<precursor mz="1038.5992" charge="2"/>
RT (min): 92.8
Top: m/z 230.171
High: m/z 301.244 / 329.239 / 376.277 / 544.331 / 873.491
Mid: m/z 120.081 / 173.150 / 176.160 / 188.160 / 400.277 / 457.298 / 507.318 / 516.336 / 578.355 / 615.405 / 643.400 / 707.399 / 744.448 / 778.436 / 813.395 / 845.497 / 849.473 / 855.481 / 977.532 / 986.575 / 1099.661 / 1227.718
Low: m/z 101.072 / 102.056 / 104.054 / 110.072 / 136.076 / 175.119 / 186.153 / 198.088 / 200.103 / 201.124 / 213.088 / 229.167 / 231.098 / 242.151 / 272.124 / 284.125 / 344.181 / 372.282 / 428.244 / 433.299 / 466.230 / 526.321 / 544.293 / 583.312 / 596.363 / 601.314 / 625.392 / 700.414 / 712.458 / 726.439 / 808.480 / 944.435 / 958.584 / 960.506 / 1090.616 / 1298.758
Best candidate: [TMT6plex]-VAGSVTELIQAAEAMK[TMT6plex]
Certainty: 99%
Not ruled out: nothing close
Modified residues: a TMT 6/10/11-plex tag on the N-terminus and a TMT 6/10/11-plex tag on K16
Calculated mass: 2075.1702 Da
Bond coverage: 15 of 15
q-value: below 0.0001
Protein: Talin-1 (Tln1, P26039)
Observed mass: 2075.184 Da
Fragment assignments:
ion	m/z
y1+	376.277
y2+	507.318
y3+	578.355
y4+	707.399
y5+	778.436
y6+	849.473
y7+	977.532
y8+	1090.616
b1+	329.239
b2+	400.277
b3+	457.298
b4+	544.331
b5+	643.400
b6+	744.448
b7+	873.491
b8+	986.575
b9+	1099.661
b10+	1227.718
b11+	1298.758
y7-NH3+	960.506
b4-H2O+	526.321
b5-H2O+	625.392
b6-H2O+	726.439
b7-H2O+	855.481
a1+	301.244
a2+	372.282
a4+	516.336
a5+	615.405
a7+	845.497
a8+	958.584
int QA	200.103
int VT	201.124
int TE-H2O	213.088
int TE	231.098
int IQ	242.151
int AAE	272.124
int TEL	344.181
Q immonium	101.072
E immonium	102.056
M immonium	104.054
cleaved tag	230.171
Likely also present: [TMT6plex]-QADGPDMQSLFTQYFQSMTDYGK[TMT6plex] (3+, m/z 1039.50): y2+ 433.299, b3+ 544.293, y3+ 596.363, b4+ 601.314, b6+ 813.395, b7+ 944.435

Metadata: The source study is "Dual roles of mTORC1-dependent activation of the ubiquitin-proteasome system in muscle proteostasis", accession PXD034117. Species sampled: Mus musculus. Sample details: material: skeletal muscle. Enzyme used for proteolysis: trypsin. Acquisition instrument: Q Exactive HF.